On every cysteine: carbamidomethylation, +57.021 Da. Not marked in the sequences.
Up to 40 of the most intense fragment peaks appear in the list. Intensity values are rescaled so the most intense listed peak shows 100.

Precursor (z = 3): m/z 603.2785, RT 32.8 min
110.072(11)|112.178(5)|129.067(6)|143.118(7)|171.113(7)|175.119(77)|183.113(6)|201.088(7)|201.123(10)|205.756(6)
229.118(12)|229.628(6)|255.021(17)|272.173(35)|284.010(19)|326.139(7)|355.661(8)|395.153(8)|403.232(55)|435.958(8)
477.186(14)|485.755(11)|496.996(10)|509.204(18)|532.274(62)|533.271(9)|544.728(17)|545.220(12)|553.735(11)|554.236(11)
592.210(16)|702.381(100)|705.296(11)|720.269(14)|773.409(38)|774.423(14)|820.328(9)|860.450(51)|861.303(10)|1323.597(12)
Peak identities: 175.12 = y1, 403.23 = y3, 532.27 = y4, 702.38 = y6, 773.41 = y7, 860.45 = y8, 229.12 = b2, 705.30 = b6, 820.33 = b7, 553.74 = b10(2+), 485.76 = y9-18(2+), 509.20 = b9-18(2+), 544.73 = b10-18(2+), 545.22 = b10-17(2+), 201.12 = a2, 143.12 = internal AV-28, 171.11 = internal AV, 201.09 = internal AE, 477.19 = internal DSHH, 110.07 = imm H, 554.24 = b10(2+) isotope
Matches:
* IDSHHDN(+0.98)QSAVAELDR (probable)
* IDSHHDNQ(+0.98)SAVAELDR (unlikely)
Modified residues: deamidation on N7
Calculated monoisotopic mass: 1806.8133 Da
Mass error: +0.2 ppm
Share of listed intensity explained: 72%
Bond coverage: 9 of 15
From protein: Apoptosis-stimulating of p53 protein 2 (TP53BP2, Q13625)
Measured neutral mass: 1806.814 Da
Stretches of unproven order: I1-D2, S3-D6, V11-A12, L14-D15

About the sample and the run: The material is from Homo sapiens. Digestion of the proteins employed trypsin. Fragmented by HCD.